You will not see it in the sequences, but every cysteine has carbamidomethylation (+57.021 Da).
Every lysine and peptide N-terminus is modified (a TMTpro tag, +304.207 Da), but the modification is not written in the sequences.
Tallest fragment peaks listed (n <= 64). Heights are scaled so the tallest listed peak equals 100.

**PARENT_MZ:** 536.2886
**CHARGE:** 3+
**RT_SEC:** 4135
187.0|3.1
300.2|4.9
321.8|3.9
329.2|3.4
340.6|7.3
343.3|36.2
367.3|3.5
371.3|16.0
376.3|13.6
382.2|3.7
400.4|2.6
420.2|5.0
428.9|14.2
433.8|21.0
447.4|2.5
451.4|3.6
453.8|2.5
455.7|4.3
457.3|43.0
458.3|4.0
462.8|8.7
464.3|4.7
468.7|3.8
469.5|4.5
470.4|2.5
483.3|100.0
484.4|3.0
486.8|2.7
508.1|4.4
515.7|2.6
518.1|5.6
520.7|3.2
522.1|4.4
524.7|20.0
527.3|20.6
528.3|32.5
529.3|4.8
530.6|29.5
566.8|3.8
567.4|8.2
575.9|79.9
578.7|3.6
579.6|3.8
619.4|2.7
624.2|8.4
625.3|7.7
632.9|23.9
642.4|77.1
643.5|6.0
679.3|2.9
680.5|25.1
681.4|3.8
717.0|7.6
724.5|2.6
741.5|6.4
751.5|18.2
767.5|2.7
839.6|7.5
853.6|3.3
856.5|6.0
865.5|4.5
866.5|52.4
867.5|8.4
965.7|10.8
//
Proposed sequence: FDLADVNANPAR
Match confidence: 50%
Competing matches: FDIADVNANPAR (prob. 50%)
The sequence fits with Ile and with Leu.
Observed mass: 1605.844 Da
Ions assigned (best match): {"343.3": "y3", "457.3": "y4", "528.3": "y5", "642.4": "y6", "321.8": "y6^2", "741.5": "y7", "371.3": "y7^2", "856.5": "y8", "428.9": "y8^2", "464.3": "y9^2", "567.4": "b2", "680.5": "b3", "751.5": "b4", "376.3": "b4^2", "866.5": "b5", "433.8": "b5^2", "965.7": "b6", "483.3": "b6^2", "575.9": "b8^2", "632.9": "b9^2", "717.0": "b11^2", "530.6": "precursor-H2O^3", "458.3": "y4 iso1", "529.3": "y5 iso1", "643.5": "y6 iso1", "867.5": "b5 iso1"}

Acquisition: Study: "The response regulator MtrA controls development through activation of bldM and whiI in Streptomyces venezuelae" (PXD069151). organism=Streptomyces venezuelae. The study asks how the response regulator MtrA controls development in Streptomyces venezuelae, whose deletion mutant is bald on R2YE but sporulates on MYM agar. Wild-type and mtrA deletion strains were grown on MYM or R2YE (without glucose) agar and compared by TMT-multiplexed proteomics. Conditions of this sample: strain: NRRL B-65442; material: mycelium from agar colonies; time: 5 days; mixed channels: wild type and mtrA deletion, each on MYM agar and R2YE agar; genome: NZ_CP018074.1. Peptides were produced with trypsin as the protease. How were the spectra acquired? On Orbitrap Eclipse, using CID. Expect fragment mass errors of up to 0.5 m/z.